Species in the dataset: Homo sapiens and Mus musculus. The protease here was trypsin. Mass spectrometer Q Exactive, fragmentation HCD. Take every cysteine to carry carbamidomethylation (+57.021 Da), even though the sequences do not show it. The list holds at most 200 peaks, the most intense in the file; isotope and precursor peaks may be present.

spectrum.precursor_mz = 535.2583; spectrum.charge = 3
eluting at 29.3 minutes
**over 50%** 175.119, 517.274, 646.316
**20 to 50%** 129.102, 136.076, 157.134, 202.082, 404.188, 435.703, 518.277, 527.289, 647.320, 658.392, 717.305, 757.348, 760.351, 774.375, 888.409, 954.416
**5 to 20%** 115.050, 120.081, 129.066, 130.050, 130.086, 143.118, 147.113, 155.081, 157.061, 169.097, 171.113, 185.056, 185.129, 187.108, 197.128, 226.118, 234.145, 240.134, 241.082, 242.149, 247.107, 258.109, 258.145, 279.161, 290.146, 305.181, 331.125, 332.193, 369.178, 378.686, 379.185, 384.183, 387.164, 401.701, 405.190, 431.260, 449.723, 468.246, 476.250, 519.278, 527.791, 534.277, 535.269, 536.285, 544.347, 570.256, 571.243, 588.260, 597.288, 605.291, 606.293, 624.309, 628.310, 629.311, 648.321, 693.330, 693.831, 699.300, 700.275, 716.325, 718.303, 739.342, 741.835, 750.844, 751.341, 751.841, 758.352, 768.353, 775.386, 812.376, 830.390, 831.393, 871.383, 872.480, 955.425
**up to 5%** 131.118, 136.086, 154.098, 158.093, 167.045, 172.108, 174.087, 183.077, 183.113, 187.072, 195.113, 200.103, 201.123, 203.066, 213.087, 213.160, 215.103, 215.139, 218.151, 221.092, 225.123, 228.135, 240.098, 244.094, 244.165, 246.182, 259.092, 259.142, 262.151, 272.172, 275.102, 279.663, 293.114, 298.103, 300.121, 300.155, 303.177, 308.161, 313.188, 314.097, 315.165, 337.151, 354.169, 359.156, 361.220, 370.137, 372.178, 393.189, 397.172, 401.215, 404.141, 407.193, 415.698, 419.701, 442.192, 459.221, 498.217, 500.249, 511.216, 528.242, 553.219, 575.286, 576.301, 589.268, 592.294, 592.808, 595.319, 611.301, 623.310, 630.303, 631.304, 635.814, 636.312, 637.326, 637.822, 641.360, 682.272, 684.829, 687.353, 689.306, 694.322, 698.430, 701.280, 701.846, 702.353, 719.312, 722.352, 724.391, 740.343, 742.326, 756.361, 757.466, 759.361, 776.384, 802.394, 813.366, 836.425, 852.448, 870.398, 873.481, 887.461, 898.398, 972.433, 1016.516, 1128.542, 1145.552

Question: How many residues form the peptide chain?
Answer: Residue count: 13.

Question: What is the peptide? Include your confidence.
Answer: SNEKQ(deam)ELQELNDR
Reliability: secure, 99%

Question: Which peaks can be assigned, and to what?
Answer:
175.119,y1
290.146,y2
404.188,y3
517.274,y4
259.142,y4++
646.316,y5
774.375,y6
887.461,y7
1145.552,y9
637.326,y10++
701.846,y11++
202.082,b2
331.125,b3
459.221,b4
588.260,b5
717.305,b6
359.156,b6++
830.390,b7
415.698,b7++
158.093,y1-NH3
387.164,y3-NH3
500.249,y4-NH3
628.310,y5-H2O
756.361,y6-H2O
757.348,y6-NH3
378.686,y6-H2O++
693.330,y11-NH3++
185.056,b2-NH3
314.097,b3-NH3
442.192,b4-NH3
570.256,b5-H2O
699.300,b6-H2O
700.275,b6-NH3
812.376,b7-H2O
813.366,b7-NH3
174.087,a2
689.306,a6
802.394,a7
228.135,internal LN
240.098,internal QE-H2O
240.134,internal EK-H2O
241.082,internal Q(deam)E-H2O
242.149,internal LQ
244.094,internal NE
258.109,internal QE
258.145,internal EK
259.092,internal Q(deam)E
354.169,internal Q(deam)EL-H2O
372.178,internal Q(deam)EL
379.185,y6-H2O++ isotope
405.190,y3 isotope
518.277,y4 isotope
519.278,y4 2nd isotope
589.268,b5 isotope
629.311,y5-H2O isotope
637.822,y10++ isotope
647.320,y5 isotope
648.321,y5 2nd isotope
693.831,y11-NH3++ isotope
701.280,b6-NH3 isotope
702.353,y11++ isotope
718.303,b6 isotope
719.312,b6 2nd isotope
758.352,y6-NH3 isotope
759.361,y6-NH3 2nd isotope
831.393,b7 isotope

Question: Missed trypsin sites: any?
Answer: 1 skipped, after K4.